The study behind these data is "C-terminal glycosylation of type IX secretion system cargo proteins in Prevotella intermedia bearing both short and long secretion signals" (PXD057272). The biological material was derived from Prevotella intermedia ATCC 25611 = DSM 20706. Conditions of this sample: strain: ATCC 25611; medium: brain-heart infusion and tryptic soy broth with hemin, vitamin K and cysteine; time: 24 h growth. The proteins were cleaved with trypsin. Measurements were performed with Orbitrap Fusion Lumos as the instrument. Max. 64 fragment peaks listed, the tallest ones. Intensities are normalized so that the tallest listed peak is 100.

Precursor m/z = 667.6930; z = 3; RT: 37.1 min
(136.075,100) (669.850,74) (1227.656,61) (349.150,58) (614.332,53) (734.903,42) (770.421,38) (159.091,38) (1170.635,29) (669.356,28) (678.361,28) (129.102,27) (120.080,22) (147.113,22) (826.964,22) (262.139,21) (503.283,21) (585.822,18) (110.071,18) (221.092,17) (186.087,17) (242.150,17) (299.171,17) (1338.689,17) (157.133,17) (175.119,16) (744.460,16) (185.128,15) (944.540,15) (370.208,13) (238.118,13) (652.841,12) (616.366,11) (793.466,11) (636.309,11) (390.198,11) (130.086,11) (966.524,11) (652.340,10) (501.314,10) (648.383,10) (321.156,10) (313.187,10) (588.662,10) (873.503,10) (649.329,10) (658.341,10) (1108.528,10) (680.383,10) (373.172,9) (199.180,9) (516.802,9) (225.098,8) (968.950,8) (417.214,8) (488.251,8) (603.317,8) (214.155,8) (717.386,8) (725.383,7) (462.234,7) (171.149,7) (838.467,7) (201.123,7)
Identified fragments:
| m/z | ion |
|---|---|
| 136.075 | Y immonium |
| 669.850 | y(12)-NH3++ |
| 1227.656 | y(11) |
| 349.150 | b(3) |
| 614.332 | y(11)++ |
| 734.903 | y(13)++ |
| 770.421 | y(14)++ |
| 1170.635 | y(10) |
| 669.356 | y(12)-H2O++ |
| 678.361 | y(12)++ |
| 129.102 | y(1)-H2O |
| 147.113 | y(1) |
| 826.964 | y(15)++ |
| 262.139 | y(2) |
| 503.283 | y(4) |
| 585.822 | y(10)++ |
| 221.092 | b(2) |
| 186.087 | GQ internal |
| 242.150 | QL internal |
| 299.171 | GQL internal |
| 1338.689 | y(12)-NH3 |
| 157.133 | LA-CO internal |
| 744.460 | y(6) |
| 185.128 | LA internal |
| 944.540 | y(8) |
| 370.208 | GQLA internal |
| 616.366 | y(5) |
| 390.198 | y(3) |
| 130.086 | y(1)-NH3 |
| 321.156 | a(3) |
| 313.187 | QLA internal |
| 873.503 | y(7) |
| 373.172 | y(3)-NH3 |
| 214.155 | QL-CO internal |
| 462.234 | b(4) |
Proposed sequence: YGQLAIQGPEAEKIIQDK (prob. 99%)
Modified residues: none; Chemical formula: C89H145N23O29; Precursor mass error: -0.3 ppm; Intensity explained: 73%; Bond coverage: 15 of 17; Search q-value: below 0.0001; Source protein: Aminomethyltransferase (gcvT, A0A246ET92); Species: Prevotella intermedia